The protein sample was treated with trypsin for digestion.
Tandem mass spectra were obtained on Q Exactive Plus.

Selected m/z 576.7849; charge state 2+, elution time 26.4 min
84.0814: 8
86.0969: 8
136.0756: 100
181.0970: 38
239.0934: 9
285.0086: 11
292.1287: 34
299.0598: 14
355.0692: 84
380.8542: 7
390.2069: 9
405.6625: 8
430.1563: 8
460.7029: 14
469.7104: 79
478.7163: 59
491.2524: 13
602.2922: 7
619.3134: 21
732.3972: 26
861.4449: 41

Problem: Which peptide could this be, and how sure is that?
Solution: YQELQTSAGR
Assignment confidence: 0.99

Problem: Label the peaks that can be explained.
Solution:
m/z 86.0969: imm. L/I
m/z 136.0756: imm. Y
m/z 292.1287: b2
m/z 390.2069: y4
m/z 491.2524: y5
m/z 602.2922: y6-NH3
m/z 619.3134: y6
m/z 732.3972: y7
m/z 861.4449: y8